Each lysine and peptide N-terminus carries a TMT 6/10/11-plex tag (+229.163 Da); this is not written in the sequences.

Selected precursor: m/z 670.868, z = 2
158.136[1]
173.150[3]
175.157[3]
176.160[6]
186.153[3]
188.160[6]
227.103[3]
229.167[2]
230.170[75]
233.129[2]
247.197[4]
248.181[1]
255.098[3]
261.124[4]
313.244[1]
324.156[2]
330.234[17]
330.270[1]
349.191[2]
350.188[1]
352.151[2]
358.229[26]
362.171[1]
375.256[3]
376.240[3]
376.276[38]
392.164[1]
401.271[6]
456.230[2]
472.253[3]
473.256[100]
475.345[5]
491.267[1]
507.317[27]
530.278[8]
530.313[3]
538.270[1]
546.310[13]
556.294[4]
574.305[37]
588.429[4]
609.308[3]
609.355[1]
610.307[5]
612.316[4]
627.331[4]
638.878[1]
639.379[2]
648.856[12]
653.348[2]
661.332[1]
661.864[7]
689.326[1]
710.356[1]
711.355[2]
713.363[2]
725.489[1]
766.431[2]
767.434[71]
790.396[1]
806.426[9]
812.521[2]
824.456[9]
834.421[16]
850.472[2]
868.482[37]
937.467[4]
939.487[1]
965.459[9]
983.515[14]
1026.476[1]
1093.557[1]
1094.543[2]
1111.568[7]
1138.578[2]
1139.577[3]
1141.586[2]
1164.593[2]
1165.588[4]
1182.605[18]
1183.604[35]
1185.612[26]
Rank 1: QDTPYMK
Assignment confidence: 95%
Elemental formula: C54[13C]8H99N11[15N]2O17S | Share of listed intensity explained: 68% | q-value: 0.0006 | Observed mass: 1339.721 Da
Fragment ions: 230.170 (intact tag), 233.129 (PY-CO internal), 261.124 (PY internal), 330.234 (a(1)), 358.229 (b(1)), 362.171 (TPY internal), 376.276 (y(1)), 392.164 (PYM internal), 456.230 (b(2)-NH3), 473.256 (b(2)), 507.317 (y(2)), 546.310 (a(3)), 556.294 (b(3)-H2O), 574.305 (b(3)), 653.348 (b(4)-H2O), 661.864 (precursor-H2O^2), 767.434 (y(4)), 806.426 (a(5)), 834.421 (b(5)), 850.472 (y(5)-H2O), 868.482 (y(5)), 937.467 (a(6)), 965.459 (b(6)), 983.515 (y(6))

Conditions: Sample source (organism): Drosophila melanogaster. Sample details: run type: fraction series; strain: w1118; material: thorax (skeletal muscle), male; mixed conditions: age 1 week and 8 weeks; fraction: 14. Enzyme used for proteolysis: trypsin. MS2 spectra: HCD, acquired on Orbitrap Fusion.